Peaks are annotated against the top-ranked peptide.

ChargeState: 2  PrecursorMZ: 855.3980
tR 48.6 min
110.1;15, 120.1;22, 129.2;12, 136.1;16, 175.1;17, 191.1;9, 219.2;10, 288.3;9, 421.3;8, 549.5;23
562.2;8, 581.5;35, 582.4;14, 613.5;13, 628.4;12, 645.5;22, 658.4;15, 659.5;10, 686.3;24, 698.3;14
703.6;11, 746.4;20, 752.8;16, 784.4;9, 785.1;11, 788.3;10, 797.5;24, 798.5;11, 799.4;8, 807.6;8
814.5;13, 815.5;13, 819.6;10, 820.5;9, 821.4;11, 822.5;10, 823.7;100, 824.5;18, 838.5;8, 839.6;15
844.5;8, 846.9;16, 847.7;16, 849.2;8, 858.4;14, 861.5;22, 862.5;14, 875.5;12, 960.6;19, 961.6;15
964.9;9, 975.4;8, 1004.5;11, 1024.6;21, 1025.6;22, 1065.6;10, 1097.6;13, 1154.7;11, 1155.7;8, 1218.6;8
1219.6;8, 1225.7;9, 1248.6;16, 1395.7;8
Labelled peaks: y1 +R at 175.1, y2 +L at 288.3, y5 +PLM[Oxidation] at 645.5, y7 +SE at 861.5, y8 +Y at 1024.6, y9++ +H at 581.5, y10 +G at 1218.6, y13++ +YDA at 784.4, b4 at 421.3, b7 +AGH at 686.3, b8 +Y at 849.2, b10 +SE at 1065.6, y5-NH3 at 628.4, y7-NH3 at 844.5, immonium H at 110.1, immonium Y at 136.1, y7 13C at 862.5, y10 13C at 1219.6
Top candidate: AAYDAGHYSEPLM[Oxidation]LR, probability 0.99
Modifications: oxidation on M13; Chemical formula: C75H112N20O24S; Monoisotopic mass: 1708.7879 Da; Matched intensity: 28%; From protein: Helicase associated domain (Ha2) protein (TGME49_318440, A0A125YMN8); Position in protein: 996-1010; Species: Toxoplasma gondii

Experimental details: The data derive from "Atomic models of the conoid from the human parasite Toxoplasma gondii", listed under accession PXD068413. The sample is from Toxoplasma gondii. Digestion protease: trypsin. The instrument in this experiment was Orbitrap Eclipse. Fragment tolerance: 0.5 m/z.